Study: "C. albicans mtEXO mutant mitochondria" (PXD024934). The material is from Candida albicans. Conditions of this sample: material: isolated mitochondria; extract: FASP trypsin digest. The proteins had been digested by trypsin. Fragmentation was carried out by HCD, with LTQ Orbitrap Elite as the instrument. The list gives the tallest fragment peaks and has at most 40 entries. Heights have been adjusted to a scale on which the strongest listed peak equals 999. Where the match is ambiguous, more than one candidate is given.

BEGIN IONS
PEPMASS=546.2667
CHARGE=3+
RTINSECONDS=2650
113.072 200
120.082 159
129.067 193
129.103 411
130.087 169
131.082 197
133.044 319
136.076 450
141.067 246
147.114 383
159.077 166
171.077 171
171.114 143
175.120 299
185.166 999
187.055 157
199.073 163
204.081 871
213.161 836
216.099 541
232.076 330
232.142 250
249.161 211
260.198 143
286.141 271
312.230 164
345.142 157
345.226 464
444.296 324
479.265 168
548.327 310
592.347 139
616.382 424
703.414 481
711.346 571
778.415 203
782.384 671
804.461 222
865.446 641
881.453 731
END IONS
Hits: {"TNESAGDGTTSATVLGR": "99%"}
Calculated mass: 1635.7700 Da
Error: +5.0 ppm
Backbone bonds with an ion: 9 of 16
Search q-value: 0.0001
Protein: Heat shock protein 60, mitochondrial (HSP60, O74261)
Position in protein: 97-113
Species: Candida albicans
Precursor neutral mass: 1635.778 Da
Residues the ladder does not order: T1-N2, S4-T9, A12-T13
Interpreted peaks:
175.12: y_1+
199.07: b_2-NH3+
216.10: b_2+
232.14: y_2+
345.14: b_3+
345.23: y_3+
444.30: y_4+
616.38: y_6+
703.41: y_7+
711.35: y_15++
804.46: y_8+